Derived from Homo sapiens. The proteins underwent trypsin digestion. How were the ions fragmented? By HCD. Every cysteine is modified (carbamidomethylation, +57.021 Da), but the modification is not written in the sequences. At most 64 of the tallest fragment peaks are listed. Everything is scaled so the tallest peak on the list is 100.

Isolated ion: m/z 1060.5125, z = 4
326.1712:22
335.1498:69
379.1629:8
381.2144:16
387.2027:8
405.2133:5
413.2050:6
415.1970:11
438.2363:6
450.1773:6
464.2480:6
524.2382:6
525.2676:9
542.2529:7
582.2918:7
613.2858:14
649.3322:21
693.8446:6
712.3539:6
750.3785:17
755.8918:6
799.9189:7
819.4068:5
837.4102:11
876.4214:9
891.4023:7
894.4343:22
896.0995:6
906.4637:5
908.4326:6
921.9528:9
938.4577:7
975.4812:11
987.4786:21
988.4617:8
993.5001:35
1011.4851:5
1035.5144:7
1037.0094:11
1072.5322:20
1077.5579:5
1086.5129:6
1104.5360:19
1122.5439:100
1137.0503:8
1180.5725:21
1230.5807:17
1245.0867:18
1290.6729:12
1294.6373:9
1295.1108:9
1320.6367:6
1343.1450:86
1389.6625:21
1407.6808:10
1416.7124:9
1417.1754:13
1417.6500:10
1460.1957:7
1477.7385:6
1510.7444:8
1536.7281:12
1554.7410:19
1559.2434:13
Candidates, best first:
  SPPVGSGPASGVEPTSFPVESEAVMEDVLRPLEQALEDCR	moderate, 75%
  PSPVGSGPASGVEPTSFPVESEAVMEDVLRPLEQALEDCR	very low, 25%
These differ by one swap of neighbours.
Identified fragments (first sequence): y2 at 335.1498, y3 at 450.1773, y7 at 891.4023, y10 at 1230.5807, y11^2+ at 693.8446, y13^2+ at 799.9189, y15^2+ at 921.9528, y16^2+ at 987.4786, y17^2+ at 1037.0094, y18^2+ at 1072.5322, y19^2+ at 1137.0503, y20^2+ at 1180.5725, y21^2+ at 1245.0867, y22^2+ at 1294.6373, y23^2+ at 1343.1450, y25^2+ at 1460.1957, y27^2+ at 1559.2434, b4 at 381.2144, b5 at 438.2363, b6 at 525.2676, b7 at 582.2918, b9 at 750.3785, b10 at 837.4102, b11 at 894.4343, b12 at 993.5001, b13 at 1122.5439, b15 at 1320.6367, b16 at 1407.6808, b17 at 1554.7410, b10-H2O at 819.4068, b11-H2O at 876.4214, b12-H2O at 975.4812, b13-H2O at 1104.5360, b16-H2O at 1389.6625, b17-H2O at 1536.7281, int VEP at 326.1712, int PVES at 413.2050, int PVESEA at 613.2858